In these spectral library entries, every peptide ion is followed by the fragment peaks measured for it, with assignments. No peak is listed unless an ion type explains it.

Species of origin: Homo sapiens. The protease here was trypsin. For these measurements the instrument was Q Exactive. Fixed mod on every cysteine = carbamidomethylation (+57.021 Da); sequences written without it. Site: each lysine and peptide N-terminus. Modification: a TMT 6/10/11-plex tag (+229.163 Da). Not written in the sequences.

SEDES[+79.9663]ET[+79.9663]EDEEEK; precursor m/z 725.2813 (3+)
-----
(217.082, 71) "internal ED-CO",
(230.170, 999) "intact tag",
(245.076, 85) "internal ED",
(289.207, 68) "a1",
(317.202, 202) "b1",
(376.275, 959) "y1",
(446.244, 117) "b2",
(487.307, 262) "y2-H2O",
(505.318, 888) "y2",
(561.271, 518) "b3",
(616.350, 72) "y3-H2O",
(634.360, 191) "y3",
(690.313, 207) "b4",
(759.333, 108) "b5-H3PO4",
(763.401, 132) "y4",
(878.427, 106) "y5",
(888.377, 99) "b6-H3PO4"
-----
Certainty: 0.99

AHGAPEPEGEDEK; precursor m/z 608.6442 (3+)
-----
(110.071, 172) "Imm-H",
(187.071, 54) "internal EG",
(195.087, 54) "internal HG",
(199.107, 455) "internal PE-CO",
(219.636, 186) "b2^2",
(227.102, 465) "internal PE",
(230.170, 745) "intact tag",
(248.147, 329) "b3^2",
(266.124, 50) "internal HGA",
(273.211, 148) "a1",
(283.665, 192) "b4^2",
(284.123, 146) "internal PEG",
(301.207, 312) "b1",
(324.155, 100) "internal PEP",
(376.275, 429) "y1",
(410.270, 110) "a2",
(438.265, 270) "b2",
(467.291, 56) "a3",
(487.307, 108) "y2-H2O",
(495.286, 701) "b3",
(505.317, 422) "y2",
(538.329, 465) "a4",
(566.324, 999) "b4",
(620.344, 290) "y3",
(663.375, 46) "b5",
(749.386, 78) "y4",
(764.423, 160) "a6",
(792.418, 226) "b6",
(806.407, 385) "y5",
(917.441, 96) "y6-H2O",
(935.448, 162) "y6",
(1032.502, 165) "y7"
-----
Certainty: 0.99

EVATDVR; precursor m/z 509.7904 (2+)
-----
(112.087, 38) "Imm-R-NH3",
(158.092, 136) "y1-NH3",
(171.112, 17) "internal VA",
(175.119, 486) "y1",
(217.081, 16) "internal TD",
(230.170, 229) "intact tag",
(257.160, 140) "y2-NH3",
(274.187, 999) "y2",
(331.217, 130) "a1",
(359.212, 350) "b1",
(430.285, 73) "a2",
(458.280, 184) "b2",
(501.324, 19) "a3",
(529.317, 136) "b3",
(602.371, 17) "a4",
(612.354, 27) "b4-H2O",
(630.365, 69) "b4",
(660.365, 48) "y6",
(727.380, 31) "b5-H2O",
(745.391, 348) "b5"
-----
Certainty: 0.99

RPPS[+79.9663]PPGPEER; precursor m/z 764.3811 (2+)
-----
(112.087, 185) "Imm-R-NH3",
(158.092, 83) "y1-NH3",
(175.119, 482) "y1",
(230.170, 999) "intact tag",
(304.161, 142) "y2",
(386.271, 456) "b1",
(649.399, 396) "b4-H3PO4",
(715.391, 335) "p-H3PO4^2",
(781.382, 476) "y7",
(850.402, 110) "y8-H3PO4",
(1044.510, 163) "y10-H3PO4"
-----
Certainty: 0.99

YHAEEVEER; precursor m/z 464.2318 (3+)
-----
(110.071, 999) "Imm-H",
(112.087, 46) "Imm-R-NH3",
(158.092, 158) "y1-NH3",
(173.092, 76) "internal AE-CO",
(175.119, 391) "y1",
(201.087, 77) "internal AE",
(201.123, 87) "internal EV-CO",
(229.118, 63) "internal EV",
(230.170, 675) "intact tag",
(241.081, 80) "internal EE-H2O",
(259.092, 102) "internal EE",
(265.649, 515) "b2^2",
(287.134, 75) "y2-NH3",
(301.167, 64) "b3^2",
(304.161, 345) "y2",
(365.238, 376) "a1",
(365.689, 86) "b4^2",
(393.233, 770) "b1",
(430.210, 52) "b5^2",
(433.204, 122) "y3",
(502.296, 185) "a2",
(530.291, 469) "b2",
(532.271, 179) "y4",
(601.328, 65) "b3",
(643.300, 67) "y5-H2O",
(661.314, 160) "y5",
(730.371, 47) "b4",
(772.345, 73) "y6-H2O",
(790.355, 98) "y6",
(861.393, 58) "y7"
-----
Certainty: 0.99